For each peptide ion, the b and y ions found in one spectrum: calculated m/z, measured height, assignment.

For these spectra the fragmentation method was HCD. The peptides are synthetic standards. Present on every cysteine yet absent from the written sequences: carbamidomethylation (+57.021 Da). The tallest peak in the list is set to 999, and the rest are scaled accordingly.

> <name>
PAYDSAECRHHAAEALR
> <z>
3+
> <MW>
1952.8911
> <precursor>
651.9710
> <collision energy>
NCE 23
- peak 169.097 / 320 (b2)
- peak 175.119 / 80 (y1)
- peak 332.160 / 40 (b3)
- peak 384.212 / 250 (y7^2)
- peak 447.187 / 270 (b4)
- peak 559.320 / 160 (y5)
- peak 594.249 / 70 (b10^2)
- peak 610.807 / 290 (y10^2)
- peak 630.357 / 230 (y6)
- peak 662.778 / 280 (b11^2)
- peak 675.328 / 90 (y11^2)
- peak 698.297 / 230 (b12^2)
- peak 710.847 / 140 (y12^2)
- peak 734.299 / 60 (b7)
- peak 754.363 / 679 (y13^2)
- peak 798.336 / 50 (b14^2)
- peak 811.876 / 390 (y14^2)
- peak 893.408 / 999 (y15^2)
- peak 928.926 / 589 (y16^2)
- peak 1187.490 / 130 (b10)

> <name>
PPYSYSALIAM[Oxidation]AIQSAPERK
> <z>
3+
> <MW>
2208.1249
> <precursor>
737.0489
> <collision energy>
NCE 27
- peak 147.113 / 147 (y1)
- peak 303.214 / 118 (y2)
- peak 358.176 / 59 (b3)
- peak 408.222 / 118 (y7^2)
- peak 464.764 / 147 (y8^2)
- peak 500.283 / 73 (y9^2)
- peak 529.309 / 500 (y4)
- peak 573.800 / 88 (y10^2)
- peak 600.346 / 235 (y5)
- peak 609.319 / 250 (y11^2)
- peak 665.861 / 88 (y12^2)
- peak 687.378 / 764 (y6)
- peak 766.341 / 147 (b7)
- peak 815.437 / 999 (y7)
- peak 879.425 / 455 (b8)
- peak 882.969 / 88 (y16^2)
- peak 926.485 / 206 (y17^2)
- peak 928.521 / 294 (y8)
- peak 999.558 / 206 (y9)
- peak 1008.017 / 103 (y18^2)
- peak 1056.543 / 132 (y19^2)
- peak 1063.546 / 264 (b10)
- peak 1146.594 / 118 (y10)
- peak 1217.631 / 147 (y11)
- peak 1281.618 / 264 (b12)
- peak 1394.702 / 88 (b13)

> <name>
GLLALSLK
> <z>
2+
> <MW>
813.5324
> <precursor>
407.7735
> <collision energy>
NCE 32
- peak 147.113 / 400 (y1)
- peak 171.113 / 519 (b2)
- peak 260.197 / 490 (y2)
- peak 266.179 / 10 (y5^2)
- peak 284.197 / 180 (b3)
- peak 322.721 / 20 (y6^2)
- peak 347.229 / 739 (y3)
- peak 355.234 / 40 (b4)
- peak 460.313 / 589 (y4)
- peak 531.350 / 999 (y5)
- peak 644.434 / 719 (y6)

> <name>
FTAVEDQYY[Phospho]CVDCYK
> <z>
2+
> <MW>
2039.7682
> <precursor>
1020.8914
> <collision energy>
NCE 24
- peak 147.113 / 90 (y1)
- peak 249.123 / 120 (b2)
- peak 310.176 / 140 (y2)
- peak 320.160 / 549 (b3)
- peak 419.229 / 470 (b4)
- peak 470.207 / 360 (y3)
- peak 548.271 / 310 (b5)
- peak 585.234 / 869 (y4)
- peak 663.298 / 130 (b6)
- peak 684.302 / 340 (y5)
- peak 747.259 / 110 (y10^2)
- peak 791.357 / 90 (b7)
- peak 811.781 / 230 (y11^2)
- peak 844.333 / 689 (y6)
- peak 861.315 / 579 (y12^2)
- peak 896.833 / 549 (y13^2)
- peak 947.357 / 260 (y14^2)
- peak 1250.426 / 629 (y8)
- peak 1378.484 / 230 (y9)
- peak 1456.549 / 90 (b11)
- peak 1493.511 / 999 (y10)
- peak 1622.554 / 649 (y11)
- peak 1721.622 / 90 (y12)

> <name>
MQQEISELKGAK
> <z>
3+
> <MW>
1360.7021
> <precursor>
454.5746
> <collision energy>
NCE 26
- peak 147.113 / 149 (y1)
- peak 218.150 / 42 (y2)
- peak 258.679 / 191 (y5^2)
- peak 260.106 / 659 (b2)
- peak 275.171 / 319 (y3)
- peak 366.716 / 361 (y7^2)
- peak 388.165 / 128 (b3)
- peak 403.266 / 213 (y4)
- peak 423.258 / 234 (y8^2)
- peak 487.779 / 276 (y9^2)
- peak 516.350 / 298 (y5)
- peak 517.208 / 298 (b4)
- peak 551.809 / 829 (y10^2)
- peak 615.838 / 425 (y11^2)
- peak 630.292 / 42 (b5)
- peak 645.393 / 213 (y6)
- peak 732.425 / 999 (y7)
- peak 845.509 / 340 (y8)
- peak 974.552 / 128 (y9)

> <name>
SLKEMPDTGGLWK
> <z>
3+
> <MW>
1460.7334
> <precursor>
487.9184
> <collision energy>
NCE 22
- peak 147.113 / 120 (y1)
- peak 201.123 / 280 (b2)
- peak 280.663 / 20 (y5^2)
- peak 295.154 / 40 (b5^2)
- peak 329.218 / 20 (b3)
- peak 331.187 / 330 (y6^2)
- peak 333.192 / 130 (y2)
- peak 343.681 / 70 (b6^2)
- peak 401.194 / 270 (b7^2)
- peak 437.227 / 829 (y8^2)
- peak 446.276 / 80 (y3)
- peak 451.718 / 270 (b8^2)
- peak 458.261 / 200 (b4)
- peak 480.229 / 20 (b9^2)
- peak 503.298 / 320 (y4)
- peak 560.319 / 959 (y5)
- peak 589.301 / 999 (b5)
- peak 631.316 / 699 (y11^2)
- peak 661.367 / 709 (y6)
- peak 687.858 / 30 (y12^2)
- peak 776.394 / 370 (y7)
- peak 801.381 / 290 (b7)
- peak 873.446 / 250 (y8)
- peak 902.429 / 30 (b8)